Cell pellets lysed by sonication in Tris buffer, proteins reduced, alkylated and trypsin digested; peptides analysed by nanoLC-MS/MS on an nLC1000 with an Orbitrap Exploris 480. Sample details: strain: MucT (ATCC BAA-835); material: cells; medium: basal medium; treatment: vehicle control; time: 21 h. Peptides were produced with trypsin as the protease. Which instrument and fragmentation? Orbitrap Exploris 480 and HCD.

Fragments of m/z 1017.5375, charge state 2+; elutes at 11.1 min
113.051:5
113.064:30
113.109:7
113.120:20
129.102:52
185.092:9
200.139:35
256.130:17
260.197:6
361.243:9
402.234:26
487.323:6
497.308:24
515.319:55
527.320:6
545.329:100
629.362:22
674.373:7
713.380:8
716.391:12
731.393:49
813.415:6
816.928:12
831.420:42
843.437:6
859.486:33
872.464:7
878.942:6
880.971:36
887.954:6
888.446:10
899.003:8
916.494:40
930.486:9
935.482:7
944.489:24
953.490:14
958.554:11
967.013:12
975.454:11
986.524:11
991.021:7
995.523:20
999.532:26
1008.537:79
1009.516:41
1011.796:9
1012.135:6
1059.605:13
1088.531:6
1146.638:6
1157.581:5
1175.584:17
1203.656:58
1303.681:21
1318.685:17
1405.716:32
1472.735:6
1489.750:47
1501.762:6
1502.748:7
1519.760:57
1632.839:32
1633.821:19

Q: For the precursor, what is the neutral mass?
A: 2033.060 Da, from (m/z − 1.00728) × 2.

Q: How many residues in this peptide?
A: Residue count: 20.

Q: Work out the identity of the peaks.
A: 260.197 [y2+], 361.243 [y3+], 545.329 [y5+], 674.373 [y6+], 731.393 [y7+], 859.486 [y8+], 958.554 [y9+], 1059.605 [y10+], 1146.638 [y11+], 1203.656 [y12+], 1318.685 [y13+], 1405.716 [y14+], 1519.760 [y15+], 1632.839 [y16+], 816.928 [y16++], 880.971 [y17++], 916.494 [y18++], 967.013 [y19++], 402.234 [b4+], 515.319 [b5+], 629.362 [b6+], 716.391 [b7+], 831.420 [b8+], 888.446 [b9+], 1175.584 [b12+], 1303.681 [b13+], 1489.750 [b15+], 944.489 [b19++], 129.102 [y1-H2O+], 527.320 [y5-H2O+], 713.380 [y7-H2O+], 1501.762 [y15-H2O+], 1502.748 [y15-NH3+], 872.464 [y17-NH3++], 185.092 [b2-H2O+], 256.130 [b3-H2O+], 497.308 [b5-H2O+], 813.415 [b8-H2O+], 1157.581 [b12-H2O+], 1472.735 [b15-NH3+], 878.942 [b18-H2O++], 935.482 [b19-H2O++], 487.323 [a5+], 1008.537 [prec-H2O++], 200.139 [int. AK]

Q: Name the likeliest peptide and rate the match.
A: TTAKLNSDGSTVKGEPSTLK, 0.99

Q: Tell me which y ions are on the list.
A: y2, y3, y5, y6, y7, y8, y9, y10, y11, y12, y13, y14, y15, y16, y17, y18 and y19.

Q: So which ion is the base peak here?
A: That's y5+ at m/z 545.329, in other words the last 5 residues (PSTLK), charge 1+.